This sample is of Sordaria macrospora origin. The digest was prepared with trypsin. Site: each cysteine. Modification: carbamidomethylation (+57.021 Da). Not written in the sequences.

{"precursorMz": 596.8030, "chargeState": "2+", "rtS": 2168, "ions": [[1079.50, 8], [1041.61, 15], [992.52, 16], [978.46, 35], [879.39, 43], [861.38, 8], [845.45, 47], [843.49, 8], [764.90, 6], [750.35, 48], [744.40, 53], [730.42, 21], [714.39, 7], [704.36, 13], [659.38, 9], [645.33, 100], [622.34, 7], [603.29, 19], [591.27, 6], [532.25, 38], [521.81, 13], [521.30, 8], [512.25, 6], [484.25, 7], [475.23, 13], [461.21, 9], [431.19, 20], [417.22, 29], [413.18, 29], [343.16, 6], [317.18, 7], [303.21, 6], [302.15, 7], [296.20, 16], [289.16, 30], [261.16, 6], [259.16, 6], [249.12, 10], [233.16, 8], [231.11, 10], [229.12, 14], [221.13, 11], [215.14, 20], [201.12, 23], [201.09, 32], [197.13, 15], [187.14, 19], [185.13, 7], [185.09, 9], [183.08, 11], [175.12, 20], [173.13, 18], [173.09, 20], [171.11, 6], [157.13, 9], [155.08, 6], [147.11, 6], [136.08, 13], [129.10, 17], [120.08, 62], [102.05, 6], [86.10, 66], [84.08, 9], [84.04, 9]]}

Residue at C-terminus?
Arginine [R].

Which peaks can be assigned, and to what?
ion	m/z
y(1) +R	175.12
y(2) +N	289.16
y(4) +AD	475.23
y(5) +Q	603.29
y(5)^2	302.15
y(6) +F	750.35
y(7) +E	879.39
y(8) +V	978.46
y(9) +T	1079.50
b(2) +LT	215.14
y(7)-H2O	861.38
y(7)-H2O^2	431.19
b(2)-H2O	197.13
b(3)-H2O	296.20
a(2)	187.14
immonium E-H2O	84.04
immonium L/I	86.10
immonium E	102.05
immonium F	120.08

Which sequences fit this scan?
#1 LTVEFQADNR (confidence 0.99)

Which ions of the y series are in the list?
y1, y2, y4, y5, y6, y7, y8 and y9.

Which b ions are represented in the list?
b2.

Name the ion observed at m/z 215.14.
The ion b(2) gives the peak at m/z 215.14; it corresponds to the first 2 residues (LT), charge 1+.

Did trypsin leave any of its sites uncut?
No, none.